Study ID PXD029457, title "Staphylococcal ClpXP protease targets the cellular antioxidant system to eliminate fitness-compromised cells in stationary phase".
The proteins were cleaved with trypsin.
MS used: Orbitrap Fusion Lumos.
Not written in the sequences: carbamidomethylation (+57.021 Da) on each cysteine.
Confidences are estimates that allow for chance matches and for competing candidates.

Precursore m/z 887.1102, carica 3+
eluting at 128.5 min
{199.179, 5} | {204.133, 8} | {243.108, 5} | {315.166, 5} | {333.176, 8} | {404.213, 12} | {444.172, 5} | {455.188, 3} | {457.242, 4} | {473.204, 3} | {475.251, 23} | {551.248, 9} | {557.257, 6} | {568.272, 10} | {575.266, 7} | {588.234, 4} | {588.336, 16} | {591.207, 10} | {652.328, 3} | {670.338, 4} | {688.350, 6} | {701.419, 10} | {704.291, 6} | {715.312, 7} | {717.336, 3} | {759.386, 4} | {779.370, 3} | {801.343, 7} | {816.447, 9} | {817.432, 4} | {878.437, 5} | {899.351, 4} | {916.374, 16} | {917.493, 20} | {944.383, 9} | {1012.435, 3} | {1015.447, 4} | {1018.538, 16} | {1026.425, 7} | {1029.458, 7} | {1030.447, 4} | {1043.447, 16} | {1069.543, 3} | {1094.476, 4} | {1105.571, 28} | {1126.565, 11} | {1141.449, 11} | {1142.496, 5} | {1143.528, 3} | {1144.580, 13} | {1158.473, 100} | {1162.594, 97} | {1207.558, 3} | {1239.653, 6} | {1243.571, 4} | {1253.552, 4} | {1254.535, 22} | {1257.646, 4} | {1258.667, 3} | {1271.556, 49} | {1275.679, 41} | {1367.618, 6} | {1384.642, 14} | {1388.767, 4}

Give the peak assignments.
mz,ion
204.133,y2+ +GK
333.176,y3+ +E
404.213,y4+ +A
475.251,y5+ +A
588.336,y6+ +I
701.419,y7+ +I
816.447,y8+ +D
917.493,y9+ +T
1018.538,y10+ +T
1105.571,y11+ +S
1162.594,y12+ +G
1275.679,y13+ +I
1388.767,y14+ +I
243.108,b3+ +AGN
455.188,b5+ +PD
568.272,b6+ +I
715.312,b7+ +M[+15.9949]
944.383,b9+ +DN
1043.447,b10+ +V
1158.473,b11+ +D
1271.556,b12+ +I
1384.642,b13+ +I
315.166,y3-H2O+
457.242,y5-H2O+
1144.580,y12-H2O+
551.248,b6-NH3+
1026.425,b10-NH3+
1094.476,b11-CH4SO+
1141.449,b11-NH3+
1207.558,b12-CH4SO+
1253.552,b12-H2O+
1254.535,b12-NH3+
1367.618,b13-NH3+
1015.447,a10+
444.172,int DNVD
473.204,int PDIM[+15.9949]
588.234,int PDIM[+15.9949]D

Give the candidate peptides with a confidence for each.
AGNPDIM[+15.9949]DNVDIIIGSTTDIIAAEGK
Probability correct: 0.99